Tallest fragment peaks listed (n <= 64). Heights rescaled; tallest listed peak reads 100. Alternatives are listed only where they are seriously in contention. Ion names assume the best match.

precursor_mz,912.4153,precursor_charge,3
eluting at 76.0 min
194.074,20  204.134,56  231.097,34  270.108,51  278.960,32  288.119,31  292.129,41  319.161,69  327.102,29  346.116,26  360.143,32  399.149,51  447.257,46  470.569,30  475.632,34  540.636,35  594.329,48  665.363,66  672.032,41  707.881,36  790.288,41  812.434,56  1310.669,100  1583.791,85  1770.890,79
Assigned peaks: 204.134 -> y2; 319.161 -> y3; 447.257 -> y4; 594.329 -> y5; 665.363 -> y6; 812.434 -> y7; 1310.669 -> y11; 1583.791 -> y13; 288.119 -> b3; 270.108 -> b3-H2O; 399.149 -> b4-H2O; 231.097 -> internal-ET; 292.129 -> internal-YQ; 360.143 -> internal-ETE
Candidates, best first:
* GETEEEYQWC[Carbamidomethyl]IEQQLFAFKDGK [0.90]
Formula: C122H175N29O41S
Monoisotopic mass: 2734.2221 Da
Intensity explained: 66%
Cleavages seen: 9 of 21
From protein: Adenosylhomocysteinase (SAH1, P83783)
Observed mass: 2734.224 Da
Order taken from the database: G1-T3, E4-W9, C10-I11, E12-L15, G21-K22

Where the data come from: Taxon: Candida albicans. Sample details: strain: T0; genotype: wild type; material: cells; medium: YPD; time: exponential phase (OD 1.0-1.5). Proteins were proteolysed with trypsin. The instrument was Q Exactive.